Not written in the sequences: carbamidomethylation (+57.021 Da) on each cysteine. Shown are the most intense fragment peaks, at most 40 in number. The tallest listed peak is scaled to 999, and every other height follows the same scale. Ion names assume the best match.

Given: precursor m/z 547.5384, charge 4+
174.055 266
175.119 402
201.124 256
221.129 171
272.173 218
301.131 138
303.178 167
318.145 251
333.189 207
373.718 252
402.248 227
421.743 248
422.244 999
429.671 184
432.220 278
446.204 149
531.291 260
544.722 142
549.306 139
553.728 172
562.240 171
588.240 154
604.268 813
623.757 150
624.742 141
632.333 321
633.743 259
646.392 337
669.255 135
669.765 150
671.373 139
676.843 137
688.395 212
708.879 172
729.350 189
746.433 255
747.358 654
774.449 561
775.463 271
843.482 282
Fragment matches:
m/z 175.119: y_1+ +R
m/z 303.178: y_3+ +GA
m/z 432.220: y_4+ +E
m/z 604.268: y_6+ +GD
m/z 671.373: b_13++
Best hit: AKESLKELSLAGNELGDEGAR
Reliability: 90%
Next best: nothing close
Mods: none | Chemical formula: C91H155N27O35 | Error: +3.0 ppm | Protein: Ribonuclease inhibitor (RNH1, P13489) | Residues: 282-302 | Organism: Homo sapiens | Precursor neutral mass: 2186.124 Da | Order not fixed by the main ion series: A1-N13, E14-L15, G16-D17, G19-A20
Looks chimeric with: HYCYPHFTCAVDTENIR (4+), giving b_2+ 301.131, y_3+ 402.248, y_4+ 531.291, y_5+ 632.333, y_6+ 747.358

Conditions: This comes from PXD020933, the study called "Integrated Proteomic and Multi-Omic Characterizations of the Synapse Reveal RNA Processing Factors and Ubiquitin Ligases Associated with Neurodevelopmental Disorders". The study covers Homo sapiens and Mus musculus. Conditions of this sample: strain: hiPSC-derived induced neurons; material: induced neurons; time: 3 weeks; extract: postsynaptic density fraction. Protein digestion was performed with trypsin. Instrument = Q Exactive; fragmentation = HCD.